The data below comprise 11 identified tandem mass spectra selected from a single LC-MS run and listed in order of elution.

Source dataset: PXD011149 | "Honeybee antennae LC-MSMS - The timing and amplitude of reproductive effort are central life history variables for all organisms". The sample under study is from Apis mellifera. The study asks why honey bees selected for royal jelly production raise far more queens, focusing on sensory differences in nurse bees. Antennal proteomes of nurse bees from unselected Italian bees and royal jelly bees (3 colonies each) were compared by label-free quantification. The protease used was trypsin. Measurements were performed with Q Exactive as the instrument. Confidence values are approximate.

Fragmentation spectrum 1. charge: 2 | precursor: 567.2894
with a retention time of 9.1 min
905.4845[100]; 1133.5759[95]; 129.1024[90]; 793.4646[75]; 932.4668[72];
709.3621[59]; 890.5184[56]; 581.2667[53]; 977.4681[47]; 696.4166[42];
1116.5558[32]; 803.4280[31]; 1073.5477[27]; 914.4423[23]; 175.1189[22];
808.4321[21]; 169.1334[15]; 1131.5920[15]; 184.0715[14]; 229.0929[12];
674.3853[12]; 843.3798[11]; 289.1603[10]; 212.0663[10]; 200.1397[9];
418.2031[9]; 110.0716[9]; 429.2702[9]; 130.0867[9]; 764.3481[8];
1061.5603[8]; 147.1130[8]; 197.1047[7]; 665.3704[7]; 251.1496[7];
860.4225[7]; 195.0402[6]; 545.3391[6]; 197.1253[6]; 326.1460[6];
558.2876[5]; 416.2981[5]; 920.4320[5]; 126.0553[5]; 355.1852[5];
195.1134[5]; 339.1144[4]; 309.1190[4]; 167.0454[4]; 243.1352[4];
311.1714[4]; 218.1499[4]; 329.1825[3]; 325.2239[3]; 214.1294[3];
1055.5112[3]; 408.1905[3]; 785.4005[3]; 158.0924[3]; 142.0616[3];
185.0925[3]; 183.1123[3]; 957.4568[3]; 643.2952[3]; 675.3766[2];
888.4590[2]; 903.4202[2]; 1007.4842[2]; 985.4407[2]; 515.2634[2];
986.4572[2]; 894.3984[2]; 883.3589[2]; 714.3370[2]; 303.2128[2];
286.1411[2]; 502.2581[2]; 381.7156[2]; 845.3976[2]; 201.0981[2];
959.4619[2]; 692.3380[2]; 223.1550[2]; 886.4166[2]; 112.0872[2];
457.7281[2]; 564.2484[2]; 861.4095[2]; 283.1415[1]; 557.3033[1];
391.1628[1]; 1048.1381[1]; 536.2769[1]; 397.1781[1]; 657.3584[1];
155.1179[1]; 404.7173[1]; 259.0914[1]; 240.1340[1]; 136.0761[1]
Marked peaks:
ion	m/z
y1	175.1189
y3	289.1603
y4	418.2031
y5	581.2667
y6	709.3621
y6++	355.1852
y7	808.4321
y7++	404.7173
y8	905.4845
b2	229.0929
b3	326.1460
b9	959.4619
y1-NH3	158.0924
y2-H2O	214.1294
y6-NH3	692.3380
y8-NH3	888.4590
b2-NH3	212.0663
b3-NH3	309.1190
b4-NH3	408.1905
b5-NH3	536.2769
a2	201.0981
precursor-H2O++	558.2876
precursor	1133.5759
int. NPV	311.1714
int. PVK	325.2239
immonium R-NH3	112.0872
immonium Y	136.0761
Sequence: NNPVKYEGGR
Posterior probability: 99%
Mods: none; From protein: Protein disulfide-isomerase (LOC409911, A0A7M7TFL1); Taxon: Apis mellifera

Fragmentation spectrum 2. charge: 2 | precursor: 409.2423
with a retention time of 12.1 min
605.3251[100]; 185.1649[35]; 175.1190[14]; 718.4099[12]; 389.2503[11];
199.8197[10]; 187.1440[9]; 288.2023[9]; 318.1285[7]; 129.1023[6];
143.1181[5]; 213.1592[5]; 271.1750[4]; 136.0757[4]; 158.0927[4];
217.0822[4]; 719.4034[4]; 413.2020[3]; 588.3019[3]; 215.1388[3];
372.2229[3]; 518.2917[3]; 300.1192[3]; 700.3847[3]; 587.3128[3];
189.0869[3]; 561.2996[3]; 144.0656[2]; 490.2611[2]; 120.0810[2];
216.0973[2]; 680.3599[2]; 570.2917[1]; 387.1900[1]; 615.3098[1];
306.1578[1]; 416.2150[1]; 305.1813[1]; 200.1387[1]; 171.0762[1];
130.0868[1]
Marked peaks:
ion	m/z
y1	175.1190
y2	288.2023
y3	389.2503
y4	518.2917
y5	605.3251
y6	718.4099
b2	213.1592
y1-NH3	158.0927
y2-NH3	271.1750
y3-NH3	372.2229
y5-H2O	587.3128
y5-NH3	588.3019
a2	185.1649
int. TL-CO	187.1440
int. SE-CO	189.0869
int. TL	215.1388
int. SE	217.0822
int. SET-H2O	300.1192
int. SET	318.1285
Sequence: VISETLR
Posterior probability: 99%
Mods: none

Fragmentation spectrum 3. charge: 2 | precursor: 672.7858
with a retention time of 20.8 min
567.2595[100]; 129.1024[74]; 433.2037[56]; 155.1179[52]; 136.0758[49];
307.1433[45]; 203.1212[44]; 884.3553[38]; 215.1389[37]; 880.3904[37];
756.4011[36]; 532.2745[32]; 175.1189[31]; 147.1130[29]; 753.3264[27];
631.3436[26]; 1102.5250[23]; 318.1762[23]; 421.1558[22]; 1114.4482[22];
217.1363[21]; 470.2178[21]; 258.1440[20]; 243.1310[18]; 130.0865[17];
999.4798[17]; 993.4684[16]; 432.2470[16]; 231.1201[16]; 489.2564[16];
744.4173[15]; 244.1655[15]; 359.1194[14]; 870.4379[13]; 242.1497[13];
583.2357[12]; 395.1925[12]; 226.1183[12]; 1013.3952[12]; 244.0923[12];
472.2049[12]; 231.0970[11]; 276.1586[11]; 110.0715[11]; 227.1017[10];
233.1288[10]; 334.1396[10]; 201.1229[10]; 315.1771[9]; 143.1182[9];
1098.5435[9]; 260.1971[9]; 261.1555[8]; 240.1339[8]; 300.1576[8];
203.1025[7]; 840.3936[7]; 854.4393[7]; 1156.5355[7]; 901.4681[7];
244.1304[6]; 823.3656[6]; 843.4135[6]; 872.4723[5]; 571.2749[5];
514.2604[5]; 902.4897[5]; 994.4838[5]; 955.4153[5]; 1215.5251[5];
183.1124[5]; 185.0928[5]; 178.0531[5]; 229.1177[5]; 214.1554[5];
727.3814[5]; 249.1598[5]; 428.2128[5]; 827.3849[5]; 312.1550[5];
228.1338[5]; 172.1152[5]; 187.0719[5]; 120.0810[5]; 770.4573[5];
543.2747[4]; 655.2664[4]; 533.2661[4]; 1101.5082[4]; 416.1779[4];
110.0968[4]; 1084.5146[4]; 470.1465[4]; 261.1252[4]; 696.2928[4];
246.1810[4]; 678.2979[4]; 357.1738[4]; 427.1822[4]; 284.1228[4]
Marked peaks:
ion	m/z
y1	147.1130
y2	307.1433
y4	567.2595
y5	696.2928
y6	753.3264
y7	884.3553
y8	1013.3952
y9	1114.4482
b2	231.1201
y1-H2O	129.1024
y1-NH3	130.0865
y5-H2O	678.2979
a2	203.1212
int. GEP	284.1228
int. PYC(cam)	421.1558
immonium Y	136.0758
Sequence: VMTEMGEPYC(cam)K
Posterior probability: 99%
Mods: carbamidomethylation on C10; From protein: alanine transaminase (409196, A0A7M7GL01); Taxon: Apis mellifera

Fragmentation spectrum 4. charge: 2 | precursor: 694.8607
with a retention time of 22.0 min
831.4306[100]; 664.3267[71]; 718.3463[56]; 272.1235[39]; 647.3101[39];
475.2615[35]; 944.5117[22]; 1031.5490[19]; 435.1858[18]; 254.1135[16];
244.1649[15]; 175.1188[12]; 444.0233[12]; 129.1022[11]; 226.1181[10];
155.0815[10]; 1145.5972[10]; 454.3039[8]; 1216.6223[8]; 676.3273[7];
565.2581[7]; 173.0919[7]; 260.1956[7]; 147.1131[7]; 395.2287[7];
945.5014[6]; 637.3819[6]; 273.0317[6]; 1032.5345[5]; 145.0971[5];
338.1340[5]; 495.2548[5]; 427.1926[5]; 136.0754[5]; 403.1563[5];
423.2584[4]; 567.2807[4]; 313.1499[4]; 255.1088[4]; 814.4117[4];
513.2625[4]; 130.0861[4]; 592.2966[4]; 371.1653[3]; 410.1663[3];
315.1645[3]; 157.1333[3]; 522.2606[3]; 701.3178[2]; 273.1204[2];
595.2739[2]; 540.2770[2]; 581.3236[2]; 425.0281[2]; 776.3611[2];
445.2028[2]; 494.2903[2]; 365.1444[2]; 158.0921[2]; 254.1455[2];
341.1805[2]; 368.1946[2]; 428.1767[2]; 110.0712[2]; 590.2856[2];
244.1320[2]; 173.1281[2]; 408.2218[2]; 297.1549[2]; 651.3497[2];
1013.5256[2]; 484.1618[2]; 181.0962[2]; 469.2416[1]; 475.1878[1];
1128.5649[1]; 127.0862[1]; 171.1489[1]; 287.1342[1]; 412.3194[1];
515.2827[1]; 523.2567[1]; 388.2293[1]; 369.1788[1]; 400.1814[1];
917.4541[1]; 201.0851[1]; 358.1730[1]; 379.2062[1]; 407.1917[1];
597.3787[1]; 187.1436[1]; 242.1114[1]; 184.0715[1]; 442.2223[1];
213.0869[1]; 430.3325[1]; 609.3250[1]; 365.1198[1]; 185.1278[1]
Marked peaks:
ion	m/z
y1	175.1188
y3	388.2293
y4	475.2615
y5	590.2856
y6	647.3101
y7	718.3463
y8	831.4306
y9	944.5117
y10	1031.5490
y11	1145.5972
y12	1216.6223
b2	173.0919
b3	244.1320
b4	358.1730
b5	445.2028
y1-NH3	158.0921
y7-NH3	701.3178
y8-NH3	814.4117
y10-H2O	1013.5256
y11-NH3	1128.5649
b2-H2O	155.0815
b3-H2O	226.1181
b5-H2O	427.1926
b5-NH3	428.1767
b6-H2O	540.2770
a2	145.0971
int. LA-CO	157.1333
int. LA	185.1278
int. ANS-H2O	255.1088
int. ANS	273.1204
int. TAN	287.1342
int. NSI-H2O	297.1549
int. NSI	315.1645
Sequence: ATANSILAGDSVNR
Posterior probability: 99%
Mods: none; From protein: TEP1-F (LOC726883, A0A7M7L3Z3); Taxon: Apis mellifera

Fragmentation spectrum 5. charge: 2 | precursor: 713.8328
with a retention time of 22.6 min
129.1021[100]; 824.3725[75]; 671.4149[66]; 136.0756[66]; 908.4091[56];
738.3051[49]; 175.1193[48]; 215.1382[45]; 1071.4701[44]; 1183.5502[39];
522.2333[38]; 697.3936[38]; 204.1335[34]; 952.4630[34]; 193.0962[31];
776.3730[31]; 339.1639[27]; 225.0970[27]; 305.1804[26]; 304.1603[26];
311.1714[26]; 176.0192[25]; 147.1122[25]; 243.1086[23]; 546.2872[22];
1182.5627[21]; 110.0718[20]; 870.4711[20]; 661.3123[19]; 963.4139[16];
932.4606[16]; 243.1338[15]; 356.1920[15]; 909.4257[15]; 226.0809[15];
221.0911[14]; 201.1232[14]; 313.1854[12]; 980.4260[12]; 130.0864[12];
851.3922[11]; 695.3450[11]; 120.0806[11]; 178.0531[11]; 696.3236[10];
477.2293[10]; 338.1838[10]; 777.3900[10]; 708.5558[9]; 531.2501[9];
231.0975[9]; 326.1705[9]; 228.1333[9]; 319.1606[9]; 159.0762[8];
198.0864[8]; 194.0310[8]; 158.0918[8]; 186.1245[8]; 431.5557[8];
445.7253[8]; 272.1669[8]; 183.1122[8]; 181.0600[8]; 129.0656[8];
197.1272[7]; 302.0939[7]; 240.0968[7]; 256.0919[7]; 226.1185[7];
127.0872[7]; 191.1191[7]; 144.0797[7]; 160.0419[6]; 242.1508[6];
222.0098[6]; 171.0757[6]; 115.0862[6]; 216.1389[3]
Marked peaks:
ion	m/z
y1	147.1122
y2	204.1335
y3	305.1804
y5	522.2333
y7	738.3051
y8	851.3922
y9	908.4091
y10	1071.4701
b2	243.1086
b3	356.1920
y1-H2O	129.1021
y1-NH3	130.0864
y2-H2O	186.1245
b2-H2O	225.0970
b2-NH3	226.0809
b3-H2O	338.1838
b3-NH3	339.1639
immonium Y	136.0756
Sequence: QNLYGISEGC(cam)TGK
Posterior probability: 99%
Mods: carbamidomethylation on C10; From protein: Neurexin-4 isoform X1 (LOC551807, A0A7M7MMK6); Taxon: Apis mellifera

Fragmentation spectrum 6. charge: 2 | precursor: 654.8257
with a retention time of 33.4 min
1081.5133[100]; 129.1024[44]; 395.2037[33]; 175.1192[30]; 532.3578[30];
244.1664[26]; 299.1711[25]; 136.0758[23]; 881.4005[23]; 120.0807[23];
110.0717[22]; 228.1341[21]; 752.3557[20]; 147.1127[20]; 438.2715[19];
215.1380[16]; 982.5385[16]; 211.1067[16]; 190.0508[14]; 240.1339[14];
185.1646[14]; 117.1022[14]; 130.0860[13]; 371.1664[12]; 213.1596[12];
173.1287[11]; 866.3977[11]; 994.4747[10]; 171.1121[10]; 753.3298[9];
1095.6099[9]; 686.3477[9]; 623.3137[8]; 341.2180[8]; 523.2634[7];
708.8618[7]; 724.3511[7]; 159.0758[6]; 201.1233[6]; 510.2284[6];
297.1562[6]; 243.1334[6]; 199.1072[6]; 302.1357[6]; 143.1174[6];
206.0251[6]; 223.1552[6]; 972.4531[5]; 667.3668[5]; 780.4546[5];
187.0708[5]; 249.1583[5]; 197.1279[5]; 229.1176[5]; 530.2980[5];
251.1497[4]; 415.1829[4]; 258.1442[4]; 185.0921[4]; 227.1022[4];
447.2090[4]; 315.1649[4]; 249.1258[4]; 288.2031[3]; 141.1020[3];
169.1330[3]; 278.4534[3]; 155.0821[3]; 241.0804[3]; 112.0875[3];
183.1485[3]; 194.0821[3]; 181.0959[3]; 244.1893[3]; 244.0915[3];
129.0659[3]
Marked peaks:
ion	m/z
y1	175.1192
y3	395.2037
y4	510.2284
y5	623.3137
y6	752.3557
y7	881.4005
y8	994.4747
y9	1081.5133
b2	228.1341
b3	315.1649
b2-NH3	211.1067
b3-H2O	297.1562
immonium R-NH3	112.0875
immonium Y	136.0758
Sequence: VQSLEELDYGR
Posterior probability: 99%
Mods: none; From protein: Microtubule-associated protein 1B isoform X1 (551558, A0A7M7H4W6); Taxon: Apis mellifera

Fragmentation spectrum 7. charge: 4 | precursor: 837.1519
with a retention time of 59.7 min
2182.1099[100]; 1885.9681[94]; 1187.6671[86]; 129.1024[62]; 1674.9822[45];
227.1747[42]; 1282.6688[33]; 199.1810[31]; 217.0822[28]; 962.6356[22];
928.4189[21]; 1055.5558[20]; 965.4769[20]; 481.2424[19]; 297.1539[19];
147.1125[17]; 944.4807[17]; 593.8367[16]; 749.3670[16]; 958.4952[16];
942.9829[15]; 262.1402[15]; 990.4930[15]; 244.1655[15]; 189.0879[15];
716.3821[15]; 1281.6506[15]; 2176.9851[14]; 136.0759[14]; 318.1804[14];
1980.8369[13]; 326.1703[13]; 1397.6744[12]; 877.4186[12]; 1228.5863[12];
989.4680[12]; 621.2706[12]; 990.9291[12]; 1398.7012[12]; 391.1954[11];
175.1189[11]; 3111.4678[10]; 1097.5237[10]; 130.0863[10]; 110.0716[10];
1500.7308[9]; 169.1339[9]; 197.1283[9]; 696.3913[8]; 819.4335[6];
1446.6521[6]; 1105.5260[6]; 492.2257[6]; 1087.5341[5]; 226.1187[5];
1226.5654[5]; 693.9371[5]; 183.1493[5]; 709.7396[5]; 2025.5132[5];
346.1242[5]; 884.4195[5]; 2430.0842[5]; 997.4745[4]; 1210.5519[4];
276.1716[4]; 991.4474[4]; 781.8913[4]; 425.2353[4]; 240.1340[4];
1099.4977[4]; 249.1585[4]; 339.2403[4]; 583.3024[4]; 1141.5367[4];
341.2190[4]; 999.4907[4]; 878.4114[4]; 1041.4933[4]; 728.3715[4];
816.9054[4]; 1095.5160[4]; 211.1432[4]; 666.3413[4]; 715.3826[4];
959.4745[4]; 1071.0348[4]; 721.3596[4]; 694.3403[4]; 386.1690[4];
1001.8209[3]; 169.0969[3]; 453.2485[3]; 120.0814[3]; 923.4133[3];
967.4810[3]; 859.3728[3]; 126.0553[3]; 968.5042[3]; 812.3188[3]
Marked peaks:
ion	m/z
y1	147.1125
y2	262.1402
y4	492.2257
y5	621.2706
y6	749.3670
y7	877.4186
y8	990.4930
y16	1980.8369
y16++	990.9291
y18	2176.9851
y25++	1500.7308
b2	217.0822
b3	346.1242
b8	928.4189
b9	1041.4933
y1-H2O	129.1024
y1-NH3	130.0863
y26-H2O	3111.4678
b6-H2O	666.3413
b19-NH3++	1105.5260
b21-NH3++	1226.5654
a2	189.0879
int. PLK	339.2403
int. PLKED	583.3024
int. PLKEDI	696.3913
immonium H	110.0716
immonium Y	136.0759
Sequence: SEEPLKEDIKPVHEESEYSELQKETEDK
Posterior probability: 90%
Mods: none; From protein: Hypoxia up-regulated protein 1 (LOC551763, A0A7M7R7W3); Taxon: Apis mellifera

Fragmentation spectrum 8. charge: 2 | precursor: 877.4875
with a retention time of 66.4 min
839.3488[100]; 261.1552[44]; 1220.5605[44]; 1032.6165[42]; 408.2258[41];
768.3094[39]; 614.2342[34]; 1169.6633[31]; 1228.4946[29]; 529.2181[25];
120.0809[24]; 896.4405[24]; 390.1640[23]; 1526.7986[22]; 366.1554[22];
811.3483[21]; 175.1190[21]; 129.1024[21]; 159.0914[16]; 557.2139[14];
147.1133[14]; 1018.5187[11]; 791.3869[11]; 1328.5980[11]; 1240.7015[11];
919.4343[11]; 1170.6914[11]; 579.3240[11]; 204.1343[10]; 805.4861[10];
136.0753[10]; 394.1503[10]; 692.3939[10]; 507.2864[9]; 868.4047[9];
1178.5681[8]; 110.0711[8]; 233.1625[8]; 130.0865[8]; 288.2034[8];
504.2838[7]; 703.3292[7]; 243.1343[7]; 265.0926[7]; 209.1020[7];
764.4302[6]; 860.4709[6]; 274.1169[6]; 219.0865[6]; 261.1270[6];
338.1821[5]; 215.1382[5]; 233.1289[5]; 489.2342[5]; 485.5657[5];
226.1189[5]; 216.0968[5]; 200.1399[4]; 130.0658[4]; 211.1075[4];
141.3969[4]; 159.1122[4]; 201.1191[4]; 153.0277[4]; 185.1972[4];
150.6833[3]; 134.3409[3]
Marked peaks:
ion	m/z
y1	175.1190
y5	579.3240
y6	692.3939
y7	805.4861
y9	1032.6165
y10	1169.6633
y11	1240.7015
b2-NH3	211.1075
a2	200.1399
immonium H	110.0711
immonium F	120.0809
Sequence: VQSGAAAHNLLLSGIFR
Posterior probability: 90%
Mods: none; From protein: Coatomer subunit gamma (412083, A0A7M7GMC3); Taxon: Apis mellifera

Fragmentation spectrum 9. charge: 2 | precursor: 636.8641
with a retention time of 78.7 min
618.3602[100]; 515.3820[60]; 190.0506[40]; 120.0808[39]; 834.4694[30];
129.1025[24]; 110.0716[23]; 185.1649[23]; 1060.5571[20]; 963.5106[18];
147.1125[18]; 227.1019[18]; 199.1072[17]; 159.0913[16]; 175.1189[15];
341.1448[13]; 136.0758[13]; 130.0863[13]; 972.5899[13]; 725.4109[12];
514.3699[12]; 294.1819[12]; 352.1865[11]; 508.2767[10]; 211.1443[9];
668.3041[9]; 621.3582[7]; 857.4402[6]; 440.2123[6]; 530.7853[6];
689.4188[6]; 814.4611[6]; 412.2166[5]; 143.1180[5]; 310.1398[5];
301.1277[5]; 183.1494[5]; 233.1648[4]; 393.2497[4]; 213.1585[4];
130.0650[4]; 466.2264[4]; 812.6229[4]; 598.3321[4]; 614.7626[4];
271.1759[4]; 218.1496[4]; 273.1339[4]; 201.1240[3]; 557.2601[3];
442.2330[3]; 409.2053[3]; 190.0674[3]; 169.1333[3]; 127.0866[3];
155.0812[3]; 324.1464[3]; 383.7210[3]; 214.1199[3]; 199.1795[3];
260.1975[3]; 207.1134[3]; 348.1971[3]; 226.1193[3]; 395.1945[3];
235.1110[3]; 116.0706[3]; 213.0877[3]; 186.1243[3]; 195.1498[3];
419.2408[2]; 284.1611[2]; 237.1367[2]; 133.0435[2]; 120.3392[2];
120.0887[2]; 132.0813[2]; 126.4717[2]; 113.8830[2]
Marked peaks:
ion	m/z
y1	147.1125
y2	294.1819
y3	393.2497
y4	508.2767
y5	621.3582
y7	834.4694
y8	963.5106
y9	1060.5571
y9++	530.7853
b2	213.1585
y1-H2O	129.1025
y1-NH3	130.0863
b2-H2O	195.1498
a2	185.1649
int. PEN	341.1448
int. VPEN	440.2123
immonium F	120.0808
Sequence: LVPENVLDVFK
Posterior probability: 99%
Mods: none; From protein: Bleomycin hydrolase (724901, A0A7M7FXU1); Taxon: Apis mellifera

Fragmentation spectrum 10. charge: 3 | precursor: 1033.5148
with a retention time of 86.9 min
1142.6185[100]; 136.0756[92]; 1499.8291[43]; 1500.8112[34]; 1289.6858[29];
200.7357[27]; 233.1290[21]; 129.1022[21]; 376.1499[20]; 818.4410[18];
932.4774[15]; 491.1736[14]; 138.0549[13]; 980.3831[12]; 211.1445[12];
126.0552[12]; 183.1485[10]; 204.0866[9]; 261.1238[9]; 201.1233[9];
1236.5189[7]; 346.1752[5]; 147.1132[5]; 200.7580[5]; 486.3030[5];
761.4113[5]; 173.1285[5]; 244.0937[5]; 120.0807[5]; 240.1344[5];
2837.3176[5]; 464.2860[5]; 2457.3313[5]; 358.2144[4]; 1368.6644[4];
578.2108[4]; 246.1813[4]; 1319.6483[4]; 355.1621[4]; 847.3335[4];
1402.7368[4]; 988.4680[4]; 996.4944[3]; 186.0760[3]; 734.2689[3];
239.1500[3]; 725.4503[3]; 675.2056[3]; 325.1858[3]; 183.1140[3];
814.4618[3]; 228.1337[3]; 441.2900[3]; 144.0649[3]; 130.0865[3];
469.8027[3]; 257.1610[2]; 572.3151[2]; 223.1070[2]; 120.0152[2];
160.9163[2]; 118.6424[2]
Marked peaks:
ion	m/z
y1	147.1132
y2	246.1813
y4	464.2860
y7	761.4113
y8	818.4410
y9	932.4774
y11	1142.6185
y12	1289.6858
y14	1499.8291
y15++	814.4618
y24++	1319.6483
b2	201.1233
y1-H2O	129.1022
y1-NH3	130.0865
b2-H2O	183.1140
b3-H2O	346.1752
a2	173.1285
int. PL-CO	183.1485
int. PL	211.1445
int. LN	228.1337
int. YP-CO	233.1290
int. DQ	244.0937
int. QK	257.1610
int. YP	261.1238
int. PLN	325.1858
int. GPAE	355.1621
int. PLF	358.2144
int. PYD	376.1499
int. KPLF	486.3030
int. PYDD	491.1736
int. PYDDS	578.2108
immonium F	120.0807
immonium Y	136.0756
Sequence: ISYPYDDSSSIDQKPLFPLNGPAEFAVK
Posterior probability: 90%
Mods: none; From protein: Apolipophorins (LOC408961, A0A7M7SQ18); Taxon: Apis mellifera

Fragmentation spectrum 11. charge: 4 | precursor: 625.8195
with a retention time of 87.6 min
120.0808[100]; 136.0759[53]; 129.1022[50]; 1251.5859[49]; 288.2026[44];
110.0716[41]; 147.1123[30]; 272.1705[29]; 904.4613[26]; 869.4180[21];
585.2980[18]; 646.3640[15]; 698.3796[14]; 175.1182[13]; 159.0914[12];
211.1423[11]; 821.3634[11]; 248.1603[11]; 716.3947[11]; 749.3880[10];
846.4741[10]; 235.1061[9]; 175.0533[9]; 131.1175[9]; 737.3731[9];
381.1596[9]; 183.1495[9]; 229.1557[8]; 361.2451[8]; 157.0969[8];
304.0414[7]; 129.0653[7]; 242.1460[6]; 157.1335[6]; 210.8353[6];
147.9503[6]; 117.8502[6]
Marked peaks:
ion	m/z
y1	147.1123
y2	248.1603
y3	361.2451
y13++	737.3731
b5	585.2980
b6	698.3796
y1-H2O	129.1022
Sequence: KAQQELEEAEERADLAEQAITK
Posterior probability: 90%
Mods: none; From protein: Myosin heavy chain, muscle isoform X13 (LOC409843, A0A7M7IMM0); Taxon: Apis mellifera